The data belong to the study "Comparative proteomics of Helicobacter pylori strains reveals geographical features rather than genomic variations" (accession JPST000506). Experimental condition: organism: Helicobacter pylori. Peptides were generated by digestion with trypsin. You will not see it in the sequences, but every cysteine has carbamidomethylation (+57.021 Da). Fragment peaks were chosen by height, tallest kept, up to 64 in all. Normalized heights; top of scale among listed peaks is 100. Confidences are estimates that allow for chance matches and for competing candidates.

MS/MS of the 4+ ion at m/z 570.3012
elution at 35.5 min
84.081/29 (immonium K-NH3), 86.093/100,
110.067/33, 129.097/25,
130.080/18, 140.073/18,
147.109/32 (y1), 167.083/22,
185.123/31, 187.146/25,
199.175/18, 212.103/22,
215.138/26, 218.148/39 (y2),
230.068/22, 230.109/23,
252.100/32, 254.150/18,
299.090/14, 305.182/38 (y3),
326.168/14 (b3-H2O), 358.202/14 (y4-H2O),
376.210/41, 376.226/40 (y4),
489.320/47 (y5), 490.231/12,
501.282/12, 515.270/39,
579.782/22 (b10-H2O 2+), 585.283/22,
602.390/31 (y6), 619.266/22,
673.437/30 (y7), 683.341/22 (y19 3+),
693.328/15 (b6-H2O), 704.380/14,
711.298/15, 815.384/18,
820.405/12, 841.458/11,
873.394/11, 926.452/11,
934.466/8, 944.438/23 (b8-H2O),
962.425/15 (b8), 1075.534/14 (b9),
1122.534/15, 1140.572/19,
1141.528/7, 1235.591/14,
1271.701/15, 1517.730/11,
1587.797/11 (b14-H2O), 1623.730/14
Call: ETLETHHNITINDSALIASAK [secure]
Elemental formula: C97H160N28O35; Mass error: +6.8 ppm; Matched intensity: 36%; Bonds covered: 10 of 20; Species: Helicobacter pylori